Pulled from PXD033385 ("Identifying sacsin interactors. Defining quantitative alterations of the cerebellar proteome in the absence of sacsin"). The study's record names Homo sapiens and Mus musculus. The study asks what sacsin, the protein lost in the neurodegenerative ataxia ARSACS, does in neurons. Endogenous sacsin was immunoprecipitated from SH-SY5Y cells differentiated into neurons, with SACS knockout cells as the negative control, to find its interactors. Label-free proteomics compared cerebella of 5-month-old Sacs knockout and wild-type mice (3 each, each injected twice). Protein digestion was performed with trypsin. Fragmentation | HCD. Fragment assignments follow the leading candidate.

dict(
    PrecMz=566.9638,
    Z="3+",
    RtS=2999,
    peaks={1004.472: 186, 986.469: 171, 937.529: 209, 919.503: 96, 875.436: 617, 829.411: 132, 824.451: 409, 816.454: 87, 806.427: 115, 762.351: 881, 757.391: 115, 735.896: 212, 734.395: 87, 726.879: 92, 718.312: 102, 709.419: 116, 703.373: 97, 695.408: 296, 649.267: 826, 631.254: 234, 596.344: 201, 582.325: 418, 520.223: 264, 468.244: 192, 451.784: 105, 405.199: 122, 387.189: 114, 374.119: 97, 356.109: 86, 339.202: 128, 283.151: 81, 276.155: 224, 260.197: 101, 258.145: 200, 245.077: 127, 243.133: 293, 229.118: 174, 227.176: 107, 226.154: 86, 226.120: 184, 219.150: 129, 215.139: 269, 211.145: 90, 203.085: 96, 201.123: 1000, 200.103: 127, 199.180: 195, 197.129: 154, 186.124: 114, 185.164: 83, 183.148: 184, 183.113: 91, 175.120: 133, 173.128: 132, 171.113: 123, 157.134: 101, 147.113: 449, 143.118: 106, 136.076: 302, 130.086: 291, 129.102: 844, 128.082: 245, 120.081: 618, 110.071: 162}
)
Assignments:
- 147.113: y1 +K
- 276.155: y2 +E
- 405.199: y3 +E
- 520.223: y4 +D
- 649.267: y5 +E
- 762.351: y6 +I
- 875.436: y7 +L
- 1004.472: y8 +E
- 229.118: b2 +DI
- 582.325: b5 +KPQ
- 695.408: b6 +L
- 824.451: b7 +E
- 937.529: b8 +L
- 129.102: y1-H2O
- 130.086: y1-NH3
- 258.145: y2-H2O
- 387.189: y3-H2O
- 631.254: y5-H2O
- 986.469: y8-H2O
- 726.879: y12-H2O++
- 339.202: b3-H2O
- 283.151: b5-NH3++
- 201.123: a2
- 199.180: LI-CO internal
- 215.139: LE-CO internal
- 226.120: PQ internal
- 226.154: KP internal
- 227.176: LI internal
- 243.133: LE internal
- 245.077: ED internal
- 356.109: EDE-H2O internal
- 374.119: EDE internal
- 468.244: PQLE internal
Peptide call: DIKPQLELIEDEEK (confident)
Modified residues: none
Error: -1.6 ppm
Bond coverage: 10 of 13
Order not fixed by the main ion series: D1-I2, K3-Q5